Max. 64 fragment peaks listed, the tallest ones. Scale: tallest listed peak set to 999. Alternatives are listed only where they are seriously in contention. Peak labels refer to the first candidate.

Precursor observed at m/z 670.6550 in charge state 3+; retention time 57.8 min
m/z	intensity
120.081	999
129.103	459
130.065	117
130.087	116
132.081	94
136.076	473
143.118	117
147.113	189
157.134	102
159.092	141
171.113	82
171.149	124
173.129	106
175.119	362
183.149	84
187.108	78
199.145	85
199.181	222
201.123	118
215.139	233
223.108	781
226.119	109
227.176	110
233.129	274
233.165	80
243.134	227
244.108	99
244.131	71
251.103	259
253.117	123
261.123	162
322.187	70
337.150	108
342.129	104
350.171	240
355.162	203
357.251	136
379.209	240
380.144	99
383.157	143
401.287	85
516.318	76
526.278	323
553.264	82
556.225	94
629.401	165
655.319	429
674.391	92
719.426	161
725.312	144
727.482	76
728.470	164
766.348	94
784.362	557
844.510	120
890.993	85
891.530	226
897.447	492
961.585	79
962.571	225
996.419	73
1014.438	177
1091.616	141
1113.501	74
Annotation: imm(F) at 120.081, y1+ at 175.119, y2+ at 322.187, internal PED at 342.129, y3+ at 379.209, y4+ at 526.278, internal PEDVD at 556.225, y5+ at 655.319, b7-H2O+ at 725.312, y6-H2O+ at 766.348, y6+ at 784.362, y7+ at 897.447, b10-H2O+ at 996.419, b10+ at 1014.438, b11+ at 1113.501
Rank 1: EGSKPEDVDGVLEEFGFR, very likely
PTMs: none
Elemental formula: C88H132N22O32
Theoretical neutral mass: 2008.9378 Da
Error: +2.7 ppm
Explained intensity: 35%
Cleavages seen: 8 of 17
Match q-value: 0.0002
Peptide ends: one end was not made by the enzyme

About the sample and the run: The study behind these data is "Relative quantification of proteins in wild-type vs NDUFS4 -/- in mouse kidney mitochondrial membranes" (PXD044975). Taxon: Mus musculus. Sample conditions: material: kidney mitochondrial membranes; genotype: wild type; health: healthy; time: age 4-5 weeks. The digestion used trypsin. The measurements used Q Exactive HF as the mass spectrometer and HCD for fragmentation.